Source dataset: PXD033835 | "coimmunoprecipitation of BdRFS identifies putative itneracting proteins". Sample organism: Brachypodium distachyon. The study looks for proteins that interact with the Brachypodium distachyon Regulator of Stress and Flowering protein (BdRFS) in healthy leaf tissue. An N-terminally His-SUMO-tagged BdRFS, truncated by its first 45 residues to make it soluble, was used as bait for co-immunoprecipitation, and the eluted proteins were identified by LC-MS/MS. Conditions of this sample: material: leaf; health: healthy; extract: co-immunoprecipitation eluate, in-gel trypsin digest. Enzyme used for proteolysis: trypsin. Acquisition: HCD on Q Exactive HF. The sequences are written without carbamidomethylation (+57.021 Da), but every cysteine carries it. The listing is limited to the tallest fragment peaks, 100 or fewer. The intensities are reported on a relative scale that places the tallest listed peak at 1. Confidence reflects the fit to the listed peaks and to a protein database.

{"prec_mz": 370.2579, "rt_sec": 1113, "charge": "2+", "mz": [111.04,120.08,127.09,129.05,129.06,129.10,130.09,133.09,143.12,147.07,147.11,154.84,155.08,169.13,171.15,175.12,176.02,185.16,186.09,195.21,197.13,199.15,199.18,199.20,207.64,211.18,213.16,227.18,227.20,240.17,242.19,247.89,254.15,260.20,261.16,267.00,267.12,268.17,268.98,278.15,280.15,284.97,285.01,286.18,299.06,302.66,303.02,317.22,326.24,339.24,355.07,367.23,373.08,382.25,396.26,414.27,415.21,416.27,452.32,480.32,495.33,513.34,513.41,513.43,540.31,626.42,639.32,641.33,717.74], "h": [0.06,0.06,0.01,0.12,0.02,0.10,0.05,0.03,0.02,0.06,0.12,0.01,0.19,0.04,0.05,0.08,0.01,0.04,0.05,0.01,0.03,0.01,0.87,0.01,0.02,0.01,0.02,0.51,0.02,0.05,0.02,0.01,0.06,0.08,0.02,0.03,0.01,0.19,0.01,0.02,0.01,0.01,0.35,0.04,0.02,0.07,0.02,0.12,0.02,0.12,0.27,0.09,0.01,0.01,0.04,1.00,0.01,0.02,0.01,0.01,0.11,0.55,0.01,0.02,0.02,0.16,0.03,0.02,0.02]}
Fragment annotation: 127.09: int. PG-CO, 129.10: y1-H2O, 130.09: y1-NH3, 147.11: y1, 155.08: int. PG, 169.13: int. VP-CO, 185.16: int. LV-CO, 197.13: int. VP, 199.18: a2, 207.64: y4(2+), 213.16: int. LV, 227.18: b2, 242.19: y2-H2O, 254.15: int. VPG, 260.20: y2, 268.17: int. PGI, 317.22: y3, 326.24: b3, 367.23: int. LVPG, 396.26: y4-H2O, 414.27: y4, 452.32: a5, 480.32: b5, 513.34: y5, 626.42: y6
First choice: LLVPGIK
Confidence: 99%
Molecular formula: C36H66N8O8 | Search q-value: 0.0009 | Source protein: hydroxyacylglutathione hydrolase (LOC100831277, I1H5U9) | Residues whose order the peaks leave open: none